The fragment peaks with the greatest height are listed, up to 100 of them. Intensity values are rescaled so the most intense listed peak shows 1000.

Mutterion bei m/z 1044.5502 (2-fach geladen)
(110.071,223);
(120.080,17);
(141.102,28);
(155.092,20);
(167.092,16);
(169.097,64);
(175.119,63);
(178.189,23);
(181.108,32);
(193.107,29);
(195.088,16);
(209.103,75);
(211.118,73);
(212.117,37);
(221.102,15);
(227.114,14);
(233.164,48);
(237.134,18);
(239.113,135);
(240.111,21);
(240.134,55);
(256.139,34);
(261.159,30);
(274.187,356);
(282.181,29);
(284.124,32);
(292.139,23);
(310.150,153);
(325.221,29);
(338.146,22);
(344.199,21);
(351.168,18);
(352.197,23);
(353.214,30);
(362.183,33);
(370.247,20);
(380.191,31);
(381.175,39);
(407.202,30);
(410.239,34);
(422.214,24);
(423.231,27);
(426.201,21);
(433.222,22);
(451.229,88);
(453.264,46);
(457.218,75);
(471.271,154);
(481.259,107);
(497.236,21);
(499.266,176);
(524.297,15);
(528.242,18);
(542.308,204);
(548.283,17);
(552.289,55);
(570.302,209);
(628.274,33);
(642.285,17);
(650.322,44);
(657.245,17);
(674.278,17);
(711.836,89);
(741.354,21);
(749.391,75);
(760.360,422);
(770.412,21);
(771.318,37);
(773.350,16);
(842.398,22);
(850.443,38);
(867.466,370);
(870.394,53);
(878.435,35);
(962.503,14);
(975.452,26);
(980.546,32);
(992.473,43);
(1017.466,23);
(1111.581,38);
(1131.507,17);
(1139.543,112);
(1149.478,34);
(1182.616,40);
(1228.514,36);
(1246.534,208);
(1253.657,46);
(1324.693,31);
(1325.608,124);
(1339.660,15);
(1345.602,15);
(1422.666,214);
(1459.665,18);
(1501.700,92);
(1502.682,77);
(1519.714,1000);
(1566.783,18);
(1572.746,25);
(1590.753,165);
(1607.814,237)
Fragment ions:
m/z 867.466: y8
m/z 274.187: y2
m/z 1607.814: y16
m/z 169.097: b2
m/z 175.119: y1
m/z 240.134: b3
m/z 1253.657: y12
m/z 1182.616: y11
m/z 850.443: y8-NH3
m/z 1111.581: y10
m/z 410.239: internal PALQ
m/z 284.124: internal PGE
m/z 980.546: y9
m/z 1324.693: y13
m/z 353.214: b4
m/z 282.181: internal PAL
m/z 325.221: a4
m/z 141.102: a2
m/z 497.236: internal PPQSS
m/z 770.412: y7
Putative IDs: {"APALQPGEAAAMIPPPQSSVR": "99%"}
Modified residues: none | Chemical formula: C91H150N26O28S | Calculated mass: 2087.0834 Da | Precursor error: +1.2 ppm | Matched intensity: 22% | Observed mass: 2087.086 Da

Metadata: Proteins were cut into peptides with trypsin. The spectra were recorded on Orbitrap Fusion Lumos.